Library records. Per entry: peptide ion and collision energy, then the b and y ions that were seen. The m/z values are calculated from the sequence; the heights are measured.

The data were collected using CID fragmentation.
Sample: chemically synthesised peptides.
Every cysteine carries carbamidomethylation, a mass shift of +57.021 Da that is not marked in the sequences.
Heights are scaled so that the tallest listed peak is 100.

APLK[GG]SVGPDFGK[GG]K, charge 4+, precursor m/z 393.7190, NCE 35
mass=130.422, height=2 y2+++
mass=147.113, height=2 y1
mass=169.097, height=3 b2
mass=262.663, height=10 b4++
mass=269.145, height=4 y6+++
mass=282.181, height=4 b3
mass=288.152, height=8 y7+++
mass=297.174, height=23 y4++
mass=306.179, height=5 b5++
mass=321.175, height=4 y8+++
mass=350.186, height=6 y9+++
mass=355.713, height=53 b6++
mass=384.224, height=14 b7++
mass=403.214, height=28 y6++
mass=430.898, height=5 y10+++
mass=431.725, height=100 y7++
mass=432.751, height=7 b8++
mass=446.272, height=7 y3
mass=468.593, height=7 y11+++
mass=475.921, height=1 b12+++
mass=481.259, height=18 y8++
mass=490.264, height=9 b9++
mass=500.944, height=5 y12+++
mass=524.319, height=15 b4
mass=563.798, height=6 b10++
mass=593.341, height=5 y4
mass=611.351, height=2 b5
mass=645.844, height=2 y10++
mass=708.367, height=2 y5
mass=710.420, height=3 b6

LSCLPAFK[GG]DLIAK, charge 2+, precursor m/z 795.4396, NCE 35
mass=331.234, height=2 y3
mass=361.154, height=10 b3
mass=444.318, height=4 y4
mass=474.238, height=7 b4
mass=474.779, height=1 y7++
mass=559.345, height=20 y5
mass=571.291, height=1 b5
mass=573.784, height=3 b9++
mass=615.366, height=2 y10++
mass=630.326, height=2 b10++
mass=642.328, height=2 b6
mass=686.868, height=3 b11++
mass=695.382, height=15 y11++
mass=722.387, height=1 b12++
mass=738.898, height=15 y12++
mass=801.483, height=3 y6
mass=948.551, height=7 y7
mass=1019.588, height=4 y8
mass=1031.534, height=3 b8
mass=1116.641, height=100 y9
mass=1146.561, height=2 b9
mass=1229.725, height=8 y10
mass=1259.645, height=2 b10
mass=1372.729, height=5 b11
mass=1443.766, height=3 b12

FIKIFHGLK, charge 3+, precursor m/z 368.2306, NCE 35
mass=147.113, height=6 y1
mass=227.642, height=8 y4++
mass=260.197, height=2 y2
mass=261.160, height=16 b2
mass=301.176, height=4 y5++
mass=317.218, height=22 y3
mass=325.207, height=3 b5++
mass=357.719, height=11 y6++
mass=389.255, height=2 b3
mass=393.737, height=9 b6++
mass=421.766, height=100 y7++
mass=422.247, height=58 b7++
mass=454.277, height=9 y4
mass=478.308, height=27 y8++
mass=478.789, height=25 b8++
mass=502.339, height=3 b4
mass=601.346, height=14 y5
mass=649.407, height=2 b5
mass=714.430, height=20 y6

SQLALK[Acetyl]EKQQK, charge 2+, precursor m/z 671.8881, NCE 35
mass=216.098, height=32 b2
mass=275.171, height=8 y2
mass=329.182, height=39 b3
mass=330.687, height=4 y5++
mass=342.208, height=4 b6++
mass=400.219, height=24 b4
mass=403.230, height=24 y3
mass=406.729, height=6 b7++
mass=415.740, height=9 y6++
mass=470.777, height=9 b8++
mass=472.282, height=18 y7++
mass=507.801, height=30 y8++
mass=513.303, height=32 b5
mass=531.325, height=75 y4
mass=534.806, height=5 b9++
mass=564.343, height=81 y9++
mass=598.835, height=49 b10++
mass=628.372, height=25 y10++
mass=660.367, height=64 y5
mass=683.409, height=12 b6
mass=812.451, height=51 b7
mass=830.473, height=98 y6
mass=940.546, height=29 b8
mass=943.557, height=92 y7
mass=1014.594, height=100 y8
mass=1068.605, height=46 b9
mass=1127.678, height=31 y9
mass=1196.663, height=58 b10
mass=1255.737, height=1 y10

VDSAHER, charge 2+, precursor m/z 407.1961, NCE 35
mass=175.119, height=6 y1
mass=215.103, height=19 b2
mass=256.632, height=3 y4++
mass=300.148, height=100 y5++
mass=302.135, height=5 b3
mass=304.162, height=14 y2
mass=357.662, height=46 y6++
mass=373.172, height=3 b4
mass=441.220, height=27 y3
mass=510.231, height=7 b5
mass=512.258, height=13 y4
mass=599.290, height=61 y5
mass=639.273, height=6 b6
mass=714.317, height=18 y6

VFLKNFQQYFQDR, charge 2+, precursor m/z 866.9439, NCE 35
mass=247.144, height=3 b2
mass=290.146, height=3 y2
mass=360.228, height=6 b3
mass=418.204, height=7 y3
mass=488.323, height=3 b4
mass=503.279, height=1 b8++
mass=565.273, height=19 y4
mass=566.265, height=5 y8++
mass=584.811, height=5 b9++
mass=602.366, height=11 b5
mass=687.333, height=46 y10++
mass=728.336, height=26 y5
mass=743.875, height=70 y11++
mass=749.434, height=10 b6
mass=817.410, height=19 y12++
mass=856.395, height=17 y6
mass=877.493, height=3 b7
mass=984.453, height=30 y7
mass=1005.552, height=8 b8
mass=1131.522, height=39 y8
mass=1168.615, height=7 b9
mass=1245.565, height=100 y9
mass=1315.683, height=5 b10
mass=1373.660, height=12 y10
mass=1443.742, height=3 b11
mass=1486.744, height=4 y11
mass=1558.769, height=11 b12

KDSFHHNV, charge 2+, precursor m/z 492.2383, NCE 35
mass=232.129, height=8 y2
mass=244.129, height=5 b2
mass=308.148, height=3 b5++
mass=369.188, height=27 y3
mass=370.677, height=3 y6++
mass=376.677, height=8 b6++
mass=428.191, height=10 y7++
mass=433.699, height=100 b7++
mass=478.230, height=3 b4
mass=506.247, height=5 y4
mass=615.289, height=27 b5
mass=740.347, height=10 y6
mass=752.347, height=18 b6
mass=855.374, height=16 y7
mass=866.390, height=8 b7

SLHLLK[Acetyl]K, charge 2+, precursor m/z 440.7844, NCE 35
mass=147.113, height=1 y1
mass=201.123, height=2 b2
mass=317.218, height=6 y2
mass=338.182, height=14 b3
mass=340.726, height=100 y5++
mass=397.268, height=4 y6++
mass=430.302, height=15 y3
mass=451.266, height=4 b4
mass=543.386, height=25 y4
mass=564.350, height=3 b5
mass=680.445, height=13 y5
mass=734.456, height=5 b6

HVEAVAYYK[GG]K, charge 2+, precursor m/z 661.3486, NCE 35
mass=237.135, height=41 b2
mass=304.164, height=4 b6++
mass=366.177, height=7 b3
mass=389.251, height=19 y2
mass=437.214, height=18 b4
mass=443.245, height=2 y6++
mass=467.227, height=1 b8++
mass=536.283, height=41 b5
mass=543.285, height=2 y8++
mass=552.314, height=30 y3
mass=588.296, height=42 b9++
mass=592.819, height=4 y9++
mass=607.320, height=33 b6
mass=715.377, height=35 y4
mass=770.383, height=24 b7
mass=786.414, height=63 y5
mass=885.483, height=26 y6
mass=933.446, height=19 b8
mass=956.520, height=32 y7
mass=1085.563, height=100 y8
mass=1175.584, height=2 b9
mass=1184.631, height=16 y9

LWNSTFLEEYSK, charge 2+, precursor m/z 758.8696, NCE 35
mass=234.145, height=5 y2
mass=300.171, height=31 b2
mass=397.208, height=14 y3
mass=414.214, height=11 b3
mass=501.246, height=6 b4
mass=508.750, height=2 y8++
mass=526.251, height=18 y4
mass=602.293, height=6 b5
mass=609.288, height=3 y10++
mass=655.293, height=28 y5
mass=702.328, height=15 y11++
mass=749.362, height=30 b6
mass=768.377, height=24 y6
mass=862.446, height=6 b7
mass=915.446, height=47 y7
mass=991.488, height=7 b8
mass=1016.494, height=25 y8
mass=1103.526, height=40 y9
mass=1120.531, height=7 b9
mass=1217.568, height=100 y10
mass=1283.594, height=10 b10
mass=1370.626, height=4 b11
mass=1403.648, height=1 y11

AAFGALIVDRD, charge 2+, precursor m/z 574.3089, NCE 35
mass=290.146, height=7 y2
mass=347.171, height=3 b4
mass=405.173, height=26 y3
mass=418.208, height=14 b5
mass=503.272, height=35 y9++
mass=504.241, height=64 y4
mass=507.790, height=100 b10++
mass=531.293, height=32 b6
mass=538.790, height=3 y10++
mass=617.325, height=47 y5
mass=644.377, height=35 b7
mass=730.409, height=30 y6
mass=743.445, height=18 b8
mass=801.446, height=6 y7
mass=858.468, height=16 y8
mass=1005.536, height=4 y9
mass=1014.573, height=2 b10

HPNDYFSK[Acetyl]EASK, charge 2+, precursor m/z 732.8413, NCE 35
mass=234.145, height=10 y2
mass=235.119, height=25 b2
mass=305.182, height=8 y3
mass=349.162, height=2 b3
mass=434.225, height=3 y4
mass=464.189, height=4 b4
mass=580.754, height=3 b9++
mass=604.330, height=5 y5
mass=615.786, height=2 y10++
mass=627.252, height=2 b5
mass=659.789, height=3 b11++
mass=664.312, height=100 y11++
mass=691.362, height=8 y6
mass=774.321, height=2 b6
mass=838.430, height=7 y7
mass=861.353, height=1 b7
mass=1001.494, height=18 y8
mass=1031.458, height=3 b8
mass=1116.521, height=21 y9
mass=1160.501, height=7 b9
mass=1230.564, height=80 y10
mass=1231.538, height=17 b10
mass=1318.570, height=5 b11
mass=1327.616, height=15 y11

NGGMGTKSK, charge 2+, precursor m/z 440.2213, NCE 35
mass=147.113, height=14 y1
mass=172.072, height=31 b2
mass=229.093, height=64 b3
mass=234.145, height=21 y2
mass=323.652, height=8 b7++
mass=326.178, height=4 y6++
mass=354.689, height=72 y7++
mass=360.134, height=24 b4
mass=362.240, height=44 y3
mass=367.169, height=6 b8++
mass=383.200, height=100 y8++
mass=417.155, height=30 b5
mass=463.287, height=11 y4
mass=518.203, height=15 b6
mass=520.309, height=89 y5
mass=646.298, height=7 b7
mass=651.349, height=40 y6
mass=708.371, height=38 y7
mass=733.330, height=10 b8
mass=765.392, height=18 y8